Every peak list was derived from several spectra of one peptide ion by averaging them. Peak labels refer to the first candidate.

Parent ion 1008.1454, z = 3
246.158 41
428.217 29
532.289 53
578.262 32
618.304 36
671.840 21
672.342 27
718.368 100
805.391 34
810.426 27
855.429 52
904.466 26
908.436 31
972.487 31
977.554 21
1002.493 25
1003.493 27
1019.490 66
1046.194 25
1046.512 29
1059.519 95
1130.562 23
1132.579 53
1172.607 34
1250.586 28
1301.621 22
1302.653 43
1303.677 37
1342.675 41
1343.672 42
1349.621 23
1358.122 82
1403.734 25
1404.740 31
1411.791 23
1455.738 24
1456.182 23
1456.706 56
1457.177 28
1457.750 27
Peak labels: y5 at 532.289, y6 at 718.368, y7 at 855.429, y7++ at 428.217, y8 at 1002.493, y9 at 1059.519, y10 at 1172.607, y8 iso1 at 1003.493
Best match: EDIEYVESIKN[Deamidated]DVEWLGFHWSGNVR
Conf.: 90%
Not ruled out: none found
Chemical formula: C137H196N34O44
Calculated monoisotopic mass: 3021.4145 Da
Matched intensity: 28%
Bonds covered: 6 of 24
Protein: Glutamine--tRNA ligase (glnS, P00962)
Taxon: Escherichia coli
Order not shown by the fragments: E1-W15, S21-R25

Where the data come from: The sample was obtained from Escherichia coli. Spectra were acquired by HCD fragmentation.